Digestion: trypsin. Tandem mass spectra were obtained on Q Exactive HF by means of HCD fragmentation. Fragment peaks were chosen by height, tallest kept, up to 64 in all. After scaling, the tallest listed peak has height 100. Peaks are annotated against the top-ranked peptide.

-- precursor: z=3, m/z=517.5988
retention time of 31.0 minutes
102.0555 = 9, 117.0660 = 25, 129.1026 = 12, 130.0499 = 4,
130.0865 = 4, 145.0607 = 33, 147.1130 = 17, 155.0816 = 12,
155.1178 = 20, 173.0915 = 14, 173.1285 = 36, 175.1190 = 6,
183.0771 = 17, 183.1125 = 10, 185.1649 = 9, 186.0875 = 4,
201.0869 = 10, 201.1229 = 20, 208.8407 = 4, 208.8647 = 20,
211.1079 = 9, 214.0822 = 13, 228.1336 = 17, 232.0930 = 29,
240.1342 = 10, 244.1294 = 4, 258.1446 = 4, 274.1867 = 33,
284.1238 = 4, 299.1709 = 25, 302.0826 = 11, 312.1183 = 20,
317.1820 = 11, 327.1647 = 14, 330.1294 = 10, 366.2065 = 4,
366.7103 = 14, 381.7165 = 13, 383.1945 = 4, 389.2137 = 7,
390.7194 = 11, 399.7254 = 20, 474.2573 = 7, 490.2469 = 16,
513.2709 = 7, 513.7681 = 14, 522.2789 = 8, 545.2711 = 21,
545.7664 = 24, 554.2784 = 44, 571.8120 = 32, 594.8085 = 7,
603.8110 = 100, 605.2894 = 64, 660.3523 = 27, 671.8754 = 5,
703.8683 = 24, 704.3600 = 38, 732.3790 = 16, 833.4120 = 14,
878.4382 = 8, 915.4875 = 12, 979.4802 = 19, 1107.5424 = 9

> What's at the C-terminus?
Lysine (K)

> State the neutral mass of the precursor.
1549.775 Da; that is (m/z − 1.00728) times 3.

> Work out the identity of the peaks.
[(147.11, "y1 +K"), (474.26, "y4 +PTE"), (878.44, "y7 +TM(+15.99)R"), (979.48, "y8 +T"), (490.25, "y8^2"), (1107.54, "y9 +Q"), (554.28, "y9^2"), (603.81, "y10^2 +V"), (660.35, "y11^2 +I"), (703.87, "y12^2 +S"), (732.38, "y13^2 +G"), (145.06, "b2 +SG"), (232.09, "b3 +S"), (129.10, "y1-H2O"), (130.09, "y1-NH3"), (258.14, "y2-H2O"), (915.49, "y8-CH4SO"), (522.28, "y9-CH4SO^2"), (545.27, "y9-H2O^2"), (545.77, "y9-NH3^2"), (571.81, "y10-CH4SO^2"), (594.81, "y10-H2O^2"), (214.08, "b3-H2O"), (327.16, "b4-H2O"), (117.07, "a2"), (173.13, "SI-CO internal"), (183.11, "SI-H2O internal"), (201.12, "SI internal"), (228.13, "VQ internal"), (102.06, "E immonium")]

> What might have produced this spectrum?
SGSIVQTTM(+15.99)RPTEK (confidence 0.99)

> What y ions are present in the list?
y1, y4, y7, y8, y9, y10, y11, y12 and y13.

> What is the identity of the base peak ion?
m/z 603.8110 represents y10^2, namely the last 10 residues (VQTTMRPTEK), charge 2+.